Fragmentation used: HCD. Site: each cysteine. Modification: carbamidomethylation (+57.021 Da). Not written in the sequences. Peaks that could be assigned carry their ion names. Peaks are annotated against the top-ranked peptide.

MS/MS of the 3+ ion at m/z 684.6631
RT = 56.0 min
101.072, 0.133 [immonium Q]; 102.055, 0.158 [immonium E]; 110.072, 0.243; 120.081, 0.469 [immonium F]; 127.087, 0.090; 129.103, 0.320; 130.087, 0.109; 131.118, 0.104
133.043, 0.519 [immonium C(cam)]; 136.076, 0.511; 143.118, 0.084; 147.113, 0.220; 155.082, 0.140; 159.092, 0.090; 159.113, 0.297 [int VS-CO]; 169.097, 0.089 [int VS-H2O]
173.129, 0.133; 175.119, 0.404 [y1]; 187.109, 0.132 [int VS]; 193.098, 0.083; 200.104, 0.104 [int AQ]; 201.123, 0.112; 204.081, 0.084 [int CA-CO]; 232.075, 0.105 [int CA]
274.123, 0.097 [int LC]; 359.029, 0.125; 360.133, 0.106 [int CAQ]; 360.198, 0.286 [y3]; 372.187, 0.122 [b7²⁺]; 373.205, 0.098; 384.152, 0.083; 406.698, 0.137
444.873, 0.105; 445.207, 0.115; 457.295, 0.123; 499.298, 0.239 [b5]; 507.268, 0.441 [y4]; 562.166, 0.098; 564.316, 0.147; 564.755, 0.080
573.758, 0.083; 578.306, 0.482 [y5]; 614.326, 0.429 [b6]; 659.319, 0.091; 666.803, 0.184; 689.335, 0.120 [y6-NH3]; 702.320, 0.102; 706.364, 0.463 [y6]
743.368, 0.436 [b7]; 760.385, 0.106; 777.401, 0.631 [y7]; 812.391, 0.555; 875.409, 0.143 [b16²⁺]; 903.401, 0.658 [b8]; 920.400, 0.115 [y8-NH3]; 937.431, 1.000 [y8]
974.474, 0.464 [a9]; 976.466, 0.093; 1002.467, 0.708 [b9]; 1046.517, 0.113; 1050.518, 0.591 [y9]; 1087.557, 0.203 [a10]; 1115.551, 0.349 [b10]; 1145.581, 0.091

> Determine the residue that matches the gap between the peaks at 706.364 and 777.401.
Spacing 71.037 -> alanine (A), residue mass 71.037.

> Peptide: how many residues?
18 amino acid residues.

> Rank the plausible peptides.
RGVSVDECVLCAQAFGQR
Probability correct: 99%

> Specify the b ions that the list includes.
b5, b6, b7, b8, b9, b10 and b16.